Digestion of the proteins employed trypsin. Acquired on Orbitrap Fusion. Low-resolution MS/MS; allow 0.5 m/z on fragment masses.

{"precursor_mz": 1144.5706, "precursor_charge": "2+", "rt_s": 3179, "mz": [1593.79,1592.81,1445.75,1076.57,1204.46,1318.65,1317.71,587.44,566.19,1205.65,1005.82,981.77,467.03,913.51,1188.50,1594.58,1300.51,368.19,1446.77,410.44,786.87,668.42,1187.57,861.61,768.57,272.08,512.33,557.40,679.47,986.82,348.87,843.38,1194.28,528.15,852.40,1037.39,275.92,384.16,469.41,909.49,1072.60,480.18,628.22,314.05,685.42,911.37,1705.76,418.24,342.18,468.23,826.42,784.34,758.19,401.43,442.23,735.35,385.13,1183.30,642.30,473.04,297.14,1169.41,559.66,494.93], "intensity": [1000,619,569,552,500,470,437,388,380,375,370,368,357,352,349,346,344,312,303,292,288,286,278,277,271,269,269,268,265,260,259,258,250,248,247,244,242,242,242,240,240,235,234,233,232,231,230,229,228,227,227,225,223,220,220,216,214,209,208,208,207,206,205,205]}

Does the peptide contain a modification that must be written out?
No, none to report.

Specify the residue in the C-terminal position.
It is arginine (R).

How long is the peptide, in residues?
The peptide is 19 residues long.

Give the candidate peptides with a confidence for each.
* TPANQAIFQLQYEVEYAFR [almost certain, 99%]

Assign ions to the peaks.
* 384.16 = b4+
* 512.33 = b5+
* 668.42 = a7+
* 679.47 = b7-NH3+
* 685.42 = y5+
* 784.34 = y6+
* 826.42 = b8-NH3+
* 843.38 = b8+
* 913.51 = y7+
* 1076.57 = y8+
* 1187.57 = y9-NH3+
* 1204.46 = y9+
* 1205.65 = y9+ iso1
* 1317.71 = y10+
* 1445.75 = y11+
* 1446.77 = y11+ iso1
* 1592.81 = y12+
* 1705.76 = y13+